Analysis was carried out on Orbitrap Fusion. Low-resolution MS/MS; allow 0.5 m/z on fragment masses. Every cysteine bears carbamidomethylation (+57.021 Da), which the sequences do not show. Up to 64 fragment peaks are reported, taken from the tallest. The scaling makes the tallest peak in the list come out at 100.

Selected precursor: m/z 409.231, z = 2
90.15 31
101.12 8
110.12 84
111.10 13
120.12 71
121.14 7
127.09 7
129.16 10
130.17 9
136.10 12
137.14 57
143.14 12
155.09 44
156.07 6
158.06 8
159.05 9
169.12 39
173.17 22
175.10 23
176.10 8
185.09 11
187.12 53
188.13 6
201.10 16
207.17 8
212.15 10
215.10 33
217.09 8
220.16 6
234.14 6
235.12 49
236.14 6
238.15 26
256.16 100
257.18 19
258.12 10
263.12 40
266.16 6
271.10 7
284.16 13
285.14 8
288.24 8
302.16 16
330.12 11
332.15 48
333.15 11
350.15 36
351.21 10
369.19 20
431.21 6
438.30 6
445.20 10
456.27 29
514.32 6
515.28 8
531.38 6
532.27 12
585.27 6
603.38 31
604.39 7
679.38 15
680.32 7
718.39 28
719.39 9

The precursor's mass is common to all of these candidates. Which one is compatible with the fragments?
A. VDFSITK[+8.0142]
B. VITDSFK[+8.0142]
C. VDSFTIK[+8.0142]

A, sequence VDFSITK[+8.0142]. Totals of matched b and y ions: 8 for A, 3 for B and 6 for C.

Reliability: very high
Matched peaks:
y1 +K[+8.0142]	155.09
y2 +T	256.16
y3 +I	369.19
y4 +S	456.27
y5 +F	603.38
y5++	302.16
y6 +D	718.39
b2 +VD	215.10
y1-H2O	137.14
y2-H2O	238.15
y4-H2O	438.30
y5-H2O	585.27
b4-H2O	431.21
a2	187.12
Imm-F	120.12
y5 isotope	604.39
y6 isotope	719.39